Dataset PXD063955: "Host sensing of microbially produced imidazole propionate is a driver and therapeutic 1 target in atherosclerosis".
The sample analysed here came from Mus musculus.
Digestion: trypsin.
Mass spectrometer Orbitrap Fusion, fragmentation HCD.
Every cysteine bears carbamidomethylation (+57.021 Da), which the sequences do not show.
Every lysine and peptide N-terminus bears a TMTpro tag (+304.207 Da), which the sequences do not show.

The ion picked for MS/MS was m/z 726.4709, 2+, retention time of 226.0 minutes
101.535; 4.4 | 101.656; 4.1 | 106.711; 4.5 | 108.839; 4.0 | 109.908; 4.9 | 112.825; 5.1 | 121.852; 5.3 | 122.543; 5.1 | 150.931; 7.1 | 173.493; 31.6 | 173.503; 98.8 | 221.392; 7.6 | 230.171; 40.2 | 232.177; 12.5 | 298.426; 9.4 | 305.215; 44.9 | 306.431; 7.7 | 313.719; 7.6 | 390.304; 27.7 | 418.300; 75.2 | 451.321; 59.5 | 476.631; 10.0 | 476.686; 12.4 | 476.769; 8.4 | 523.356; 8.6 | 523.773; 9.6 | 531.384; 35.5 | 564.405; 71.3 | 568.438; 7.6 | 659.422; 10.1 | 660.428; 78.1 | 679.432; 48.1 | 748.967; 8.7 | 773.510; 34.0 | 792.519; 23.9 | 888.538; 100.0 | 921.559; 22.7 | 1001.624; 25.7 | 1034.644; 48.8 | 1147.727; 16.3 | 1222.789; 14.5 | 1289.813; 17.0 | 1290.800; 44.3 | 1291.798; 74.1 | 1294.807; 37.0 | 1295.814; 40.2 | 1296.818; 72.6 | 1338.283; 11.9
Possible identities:
- LLEIDLK (near certain)
Mods: only the fixed ones | Chemical formula: C55[13C]14H120N10[15N]4O18 | Monoisotopic mass: 1450.9256 Da | Error: +1.1 ppm | Share of listed intensity explained: 51% | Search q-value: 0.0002 | Protein: Serine/arginine-rich splicing factor 6 (Srsf6, Q3TWW8) | Measured neutral mass: 1450.927 Da
Peak annotations:
y1+ 451.321
y2+ 564.405
y3+ 679.432
y4+ 792.519
y5+ 921.559
y6+ 1034.644
b1+ 418.300
b2+ 531.384
b3+ 660.428
b4+ 773.510
b5+ 888.538
b6+ 1001.624
a1+ 390.304
cleaved tag 305.215